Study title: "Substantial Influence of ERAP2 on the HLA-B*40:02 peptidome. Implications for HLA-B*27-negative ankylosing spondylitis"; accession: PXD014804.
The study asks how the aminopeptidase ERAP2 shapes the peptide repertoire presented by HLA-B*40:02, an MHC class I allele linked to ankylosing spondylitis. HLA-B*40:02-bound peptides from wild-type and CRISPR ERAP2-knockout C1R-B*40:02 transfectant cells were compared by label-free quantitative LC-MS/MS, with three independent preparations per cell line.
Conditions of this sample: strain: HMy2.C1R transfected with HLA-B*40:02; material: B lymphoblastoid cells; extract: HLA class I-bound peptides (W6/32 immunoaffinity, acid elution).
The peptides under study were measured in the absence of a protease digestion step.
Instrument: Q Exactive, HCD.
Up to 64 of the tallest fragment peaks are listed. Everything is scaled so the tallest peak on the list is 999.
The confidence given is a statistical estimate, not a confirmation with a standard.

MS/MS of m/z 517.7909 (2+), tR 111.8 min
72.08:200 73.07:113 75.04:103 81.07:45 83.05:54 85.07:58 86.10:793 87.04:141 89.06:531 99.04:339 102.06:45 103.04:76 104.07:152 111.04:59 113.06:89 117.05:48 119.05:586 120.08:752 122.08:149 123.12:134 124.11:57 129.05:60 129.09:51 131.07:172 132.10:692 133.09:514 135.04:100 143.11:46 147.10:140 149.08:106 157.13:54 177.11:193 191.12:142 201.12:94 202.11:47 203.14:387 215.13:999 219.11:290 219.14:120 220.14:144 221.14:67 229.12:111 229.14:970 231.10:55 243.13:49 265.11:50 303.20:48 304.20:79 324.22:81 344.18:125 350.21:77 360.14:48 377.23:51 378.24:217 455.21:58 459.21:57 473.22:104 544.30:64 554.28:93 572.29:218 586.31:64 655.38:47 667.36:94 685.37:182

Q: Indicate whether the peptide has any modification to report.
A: Negative.

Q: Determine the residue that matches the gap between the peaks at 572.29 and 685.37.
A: The peaks are 113.08 apart, matching leucine or isoleucine (L/I) with residue mass 113.08.

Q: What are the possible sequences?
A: VETELIFAL (prob. 99%)

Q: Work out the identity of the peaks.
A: 86.10 imm L/I, 120.08 imm F, 132.10 y(1)+, 203.14 y(2)+, 572.29 b(5)+, 72.08 imm V, 685.37 b(6)+, 344.18 internal TEL, 229.12 b(2)+, 473.22 internal ETEL, 667.36 b(6)-H2O+, 201.12 a(2)+, 554.28 b(5)-H2O+, 350.21 y(3)+, 544.30 a(5)+, 459.21 b(4)+, 360.14 internal ETE, 102.06 imm E

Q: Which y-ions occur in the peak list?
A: y1, y2 and y3.